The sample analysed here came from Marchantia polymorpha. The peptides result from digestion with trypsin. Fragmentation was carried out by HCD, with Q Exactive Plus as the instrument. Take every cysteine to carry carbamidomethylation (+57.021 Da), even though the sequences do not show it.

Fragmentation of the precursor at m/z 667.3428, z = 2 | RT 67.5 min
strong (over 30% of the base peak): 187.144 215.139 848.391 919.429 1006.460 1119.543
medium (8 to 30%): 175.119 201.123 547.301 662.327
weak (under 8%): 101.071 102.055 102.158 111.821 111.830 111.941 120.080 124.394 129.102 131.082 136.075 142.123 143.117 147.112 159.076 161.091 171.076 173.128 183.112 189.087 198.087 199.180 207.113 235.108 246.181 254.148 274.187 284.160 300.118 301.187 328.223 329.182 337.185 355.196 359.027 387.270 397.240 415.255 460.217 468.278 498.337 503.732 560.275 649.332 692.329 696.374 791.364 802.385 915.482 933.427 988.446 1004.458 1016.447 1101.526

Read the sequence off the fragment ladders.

Since the precursor at m/z 667.3428 has charge 2+, its neutral mass is 1332.671 Da.

Take water plus a proton (19.018) as the start and read the y series from the C-terminus:
y1 175.119: +156.101 = R
y2 274.187: +99.068 = V
y3 387.270: +113.083 = L/I
y4 547.301: +160.031 = C(+57.02)
y5 662.327: +115.026 = D
y6 791.364: +129.037 = E
y7 848.391: +57.027 = G
y8 919.429: +71.038 = A
y9 1006.460: +87.031 = S
y10 1119.543: +113.083 = L/I
Interval from the last y ion to the full peptide (MH+): 214.14 = possibly L/I + T

b series, read from the N-terminus, starting from a proton (1.007):
b2 215.139: +214.132 = possibly L/I + T
b3 328.223: +113.084 = L/I
b4 415.255: +87.032 = S

Combined: (214.132 Da)LSAGEDCLVR. These steps give only the mass of each gap. Leu and Ile weigh the same, so both are written L.

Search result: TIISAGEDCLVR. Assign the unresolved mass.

Gap 214.132 -> TI (214.132)
Its calculated mass is 1332.671 Da, and the precursor gives 1332.671.

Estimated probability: 0.99
Peak annotations: imm. E = 102.06, int SA-CO = 131.08, int SA = 159.08, int IS-CO = 173.13, y1 = 175.12, int IS-H2O = 183.11, a2 = 187.14, int IS = 201.12, b2 = 215.14, y2 = 274.19, b3 = 328.22, int ISAG = 329.18, y3 = 387.27, b4-H2O = 397.24, b4 = 415.26, y8++ = 460.22, b5-H2O = 468.28, y9++ = 503.73, y4 = 547.30, y10++ = 560.28, y5 = 662.33, y6 = 791.36, y7 = 848.39, y8 = 919.43, y9-H2O = 988.45, y9 = 1006.46, y10-H2O = 1101.53, y10 = 1119.54